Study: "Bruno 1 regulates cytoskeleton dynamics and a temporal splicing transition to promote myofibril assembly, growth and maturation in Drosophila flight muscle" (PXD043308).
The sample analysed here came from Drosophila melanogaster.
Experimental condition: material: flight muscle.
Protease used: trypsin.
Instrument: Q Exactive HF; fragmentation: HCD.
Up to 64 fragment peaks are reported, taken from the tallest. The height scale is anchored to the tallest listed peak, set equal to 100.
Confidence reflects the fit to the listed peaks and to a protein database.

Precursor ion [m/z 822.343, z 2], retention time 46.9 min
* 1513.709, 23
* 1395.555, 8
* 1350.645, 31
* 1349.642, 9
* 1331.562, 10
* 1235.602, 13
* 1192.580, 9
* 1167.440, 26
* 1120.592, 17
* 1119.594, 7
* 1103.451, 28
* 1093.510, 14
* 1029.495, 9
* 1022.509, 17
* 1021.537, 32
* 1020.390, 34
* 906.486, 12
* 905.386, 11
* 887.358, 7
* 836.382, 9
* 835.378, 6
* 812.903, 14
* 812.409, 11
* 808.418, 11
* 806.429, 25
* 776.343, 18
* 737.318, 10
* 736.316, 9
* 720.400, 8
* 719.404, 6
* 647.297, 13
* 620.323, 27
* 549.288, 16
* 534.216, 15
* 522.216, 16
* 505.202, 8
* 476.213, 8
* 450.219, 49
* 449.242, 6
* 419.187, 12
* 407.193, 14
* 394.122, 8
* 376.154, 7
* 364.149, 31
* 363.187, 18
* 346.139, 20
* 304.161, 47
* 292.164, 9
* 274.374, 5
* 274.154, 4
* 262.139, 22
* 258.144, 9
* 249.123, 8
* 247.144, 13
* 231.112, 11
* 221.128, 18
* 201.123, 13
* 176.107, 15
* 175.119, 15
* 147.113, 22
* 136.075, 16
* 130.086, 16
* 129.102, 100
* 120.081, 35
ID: FTDIM(+15.99)DEEIDDER
Reliability: secure, 99%
Competing matches: none
Mods: oxidation on M5
Elemental formula: C67H102N16O30S
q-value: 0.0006
From protein: Protein Obscurin (Obsc, A8DYP0)
Position in protein: 3596-3608
Taxon: Drosophila melanogaster
Residues the ladder does not order: F1-T2, M5-D6
Marked peaks: y1 +R = 175.119, y2 +E = 304.161, y3 +D = 419.187, y4 +D = 534.216, y5 +I = 647.297, y6 +E = 776.343, y7 +E = 905.386, y9 +M(+15.99)D = 1167.440, y11 +DI = 1395.555, b2 +FT = 249.123, b3 +D = 364.149, y9-CH4SO = 1103.451, y11-CH4SO = 1331.562, b2-H2O = 231.112, b3-H2O = 346.139, a2 = 221.128, internal DIM(+15.99) = 376.154, immonium F = 120.081
Another precursor seems to contribute: KYDDVDVSVAVSTDK (2+), giving y1 = 147.113, y2 = 262.139, b2 = 292.164, y3 = 363.187, b3 = 407.193, y4 = 450.219, b4 = 522.216, y5 = 549.288, y6 = 620.323, b6 = 736.316, y8 = 806.429, b7 = 835.378, y11 = 1119.594, y13 = 1349.642